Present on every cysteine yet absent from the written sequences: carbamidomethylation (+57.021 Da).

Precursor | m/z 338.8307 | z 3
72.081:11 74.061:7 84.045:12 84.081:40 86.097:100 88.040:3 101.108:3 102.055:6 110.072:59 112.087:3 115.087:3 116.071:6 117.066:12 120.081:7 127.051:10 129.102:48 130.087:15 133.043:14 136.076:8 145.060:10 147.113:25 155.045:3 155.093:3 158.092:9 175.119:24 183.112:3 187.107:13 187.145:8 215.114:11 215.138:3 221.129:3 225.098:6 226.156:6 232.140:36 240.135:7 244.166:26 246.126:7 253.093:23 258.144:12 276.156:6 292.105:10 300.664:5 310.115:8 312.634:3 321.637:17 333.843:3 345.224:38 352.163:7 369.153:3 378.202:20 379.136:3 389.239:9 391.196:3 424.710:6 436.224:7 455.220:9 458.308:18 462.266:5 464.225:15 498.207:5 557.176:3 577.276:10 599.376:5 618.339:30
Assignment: SGDHCIIGR (confidence 0.99)
Modifications: only the fixed ones | Elemental formula: C40H67N15O14S | Theoretical neutral mass: 1013.4713 Da | Intensity explained: 54% | Backbone bonds with an ion: 8 of 8 | Source protein: Superoxide dismutase [Cu-Zn] (SOD1, P00441) | Observed mass: 1013.470 Da | Residues whose order the peaks leave open: none
Interpreted peaks: 86.097 -> immonium L/I, 88.040 -> immonium D, 110.072 -> immonium H, 112.087 -> immonium R-NH3, 117.066 -> a2, 127.051 -> b2-H2O, 133.043 -> immonium C(cam), 145.060 -> b2, 158.092 -> y1-NH3, 175.119 -> y1, 215.114 -> y2-NH3, 225.098 -> internal DH-CO, 232.140 -> y2, 253.093 -> internal DH, 310.115 -> internal GDH, 345.224 -> y3, 378.202 -> y6^2, 379.136 -> b4-H2O, 455.220 -> y8-H2O^2, 458.308 -> y4, 464.225 -> y8^2, 557.176 -> b5, 618.339 -> y5

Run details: Biological source: Homo sapiens. Conditions of this sample: material: peripheral blood mononuclear cell nuclear extract; treatment: none (nuclear proteome); extract: nuclear extract, FASP digest; method: label-free, UPS2 spike-in. Note that fragmentation was by HCD.